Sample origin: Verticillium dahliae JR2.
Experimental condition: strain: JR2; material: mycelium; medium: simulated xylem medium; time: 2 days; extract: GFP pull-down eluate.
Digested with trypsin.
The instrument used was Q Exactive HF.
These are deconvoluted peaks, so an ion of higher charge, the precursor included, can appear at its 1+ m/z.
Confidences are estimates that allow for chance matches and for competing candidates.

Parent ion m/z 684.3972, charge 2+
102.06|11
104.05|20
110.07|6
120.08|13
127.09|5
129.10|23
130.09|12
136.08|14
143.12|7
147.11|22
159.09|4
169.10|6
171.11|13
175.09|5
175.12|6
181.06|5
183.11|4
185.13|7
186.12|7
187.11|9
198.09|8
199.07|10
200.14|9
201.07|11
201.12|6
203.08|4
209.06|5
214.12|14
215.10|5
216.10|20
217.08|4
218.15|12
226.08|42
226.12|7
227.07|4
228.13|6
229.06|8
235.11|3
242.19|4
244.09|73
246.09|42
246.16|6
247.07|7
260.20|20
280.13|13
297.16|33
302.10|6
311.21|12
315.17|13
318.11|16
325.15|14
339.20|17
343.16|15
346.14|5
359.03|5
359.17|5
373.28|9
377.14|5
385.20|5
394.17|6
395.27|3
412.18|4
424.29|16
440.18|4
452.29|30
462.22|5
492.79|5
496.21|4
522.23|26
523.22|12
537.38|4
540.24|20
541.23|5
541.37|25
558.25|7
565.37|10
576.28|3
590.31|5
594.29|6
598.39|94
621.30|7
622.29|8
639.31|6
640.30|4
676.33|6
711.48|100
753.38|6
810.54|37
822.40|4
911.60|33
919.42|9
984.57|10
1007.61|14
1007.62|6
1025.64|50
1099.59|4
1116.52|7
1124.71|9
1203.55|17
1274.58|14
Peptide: ENVNTVIGPALIK
P(correct): 99%
Modifications: none
Calculated monoisotopic mass: 1366.7820 Da
Precursor error: -1.6 ppm
Explained intensity: 58%
From protein: Enolase (BJF96_g7533, A0A2J8FR21)
Protein's organism: Verticillium dahliae
Measured neutral mass: 1366.780 Da
Assigned peaks: 102.06 a(1), 129.10 y(1)-H2O, 130.09 y(1)-NH3, 143.12 int(IG-CO), 147.11 y(1), 169.10 int(PA), 171.11 int(IG), 183.11 int(TV-H2O), 185.13 int(AL), 186.12 int(NV-CO), 201.12 int(TV), 214.12 int(NV), 216.10 a(2), 226.08 b(2)-H2O, 226.12 int(GPA), 227.07 b(2)-NH3, 242.19 y(2)-H2O, 244.09 b(2), 260.20 y(2), 315.17 a(3), 325.15 b(3)-H2O, 339.20 int(IGPA), 343.16 b(3), 373.28 y(3), 395.27 int(PALI), 440.18 b(4)-NH3, 540.24 b(5)-H2O, 541.23 b(5)-NH3, 541.37 y(5), 558.25 b(5), 598.39 y(6), 639.31 b(6)-H2O, 640.30 b(6)-NH3, 711.48 y(7), 753.38 b(7)-NH3, 810.54 y(8), 911.60 y(9), 1007.62 y(10)-H2O, 1025.64 y(10), 1124.71 y(11)